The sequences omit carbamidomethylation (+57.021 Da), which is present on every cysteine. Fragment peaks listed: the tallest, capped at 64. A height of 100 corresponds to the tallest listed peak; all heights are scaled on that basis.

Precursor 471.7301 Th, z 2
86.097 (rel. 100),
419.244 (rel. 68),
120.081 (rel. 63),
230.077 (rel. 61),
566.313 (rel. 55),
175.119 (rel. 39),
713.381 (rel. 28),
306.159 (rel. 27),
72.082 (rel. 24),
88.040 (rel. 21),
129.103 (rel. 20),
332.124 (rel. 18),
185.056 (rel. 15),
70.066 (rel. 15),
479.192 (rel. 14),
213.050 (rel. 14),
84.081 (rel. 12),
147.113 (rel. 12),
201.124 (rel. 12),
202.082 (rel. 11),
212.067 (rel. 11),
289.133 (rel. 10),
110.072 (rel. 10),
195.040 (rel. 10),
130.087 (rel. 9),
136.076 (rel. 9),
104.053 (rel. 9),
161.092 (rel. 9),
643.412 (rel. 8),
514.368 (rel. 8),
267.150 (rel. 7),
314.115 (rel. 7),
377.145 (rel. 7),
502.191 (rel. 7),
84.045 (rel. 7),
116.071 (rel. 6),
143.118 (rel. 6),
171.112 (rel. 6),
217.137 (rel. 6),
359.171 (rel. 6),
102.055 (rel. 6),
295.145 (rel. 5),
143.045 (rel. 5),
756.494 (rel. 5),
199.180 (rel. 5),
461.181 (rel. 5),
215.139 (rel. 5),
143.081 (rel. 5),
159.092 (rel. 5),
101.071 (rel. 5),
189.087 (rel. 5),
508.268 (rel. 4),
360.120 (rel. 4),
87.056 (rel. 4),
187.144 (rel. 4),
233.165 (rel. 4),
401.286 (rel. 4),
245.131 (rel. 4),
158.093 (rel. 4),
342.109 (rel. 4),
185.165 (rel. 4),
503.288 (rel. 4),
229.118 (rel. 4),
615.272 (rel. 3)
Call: DNFFIMR
Reliability: firm
Modified residues: none; Monoisotopic mass: 941.4429 Da; Share of listed intensity explained: 63%; Cleavages seen: 5 of 6; Neutral mass: 941.446 Da; Order not shown by the fragments: D1-N2
Fragment matches: {"86.097": "immonium L/I", "87.056": "immonium N", "88.040": "a1", "104.053": "immonium M", "120.081": "immonium F", "158.093": "y1-NH3", "175.119": "y1", "202.082": "a2", "212.067": "b2-H2O", "213.050": "b2-NH3", "217.137": "int(IM-CO)", "230.077": "b2", "245.131": "int(IM)", "267.150": "int(FF-CO)", "289.133": "y2-NH3", "295.145": "int(FF)", "306.159": "y2", "360.120": "b3-NH3", "377.145": "b3", "419.244": "y3", "566.313": "y4", "713.381": "y5"}

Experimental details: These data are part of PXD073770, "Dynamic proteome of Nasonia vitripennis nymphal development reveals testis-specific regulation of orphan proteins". Organism(s): Nasonia vitripennis. Proteolysis: trypsin. Instrument = Q Exactive HF.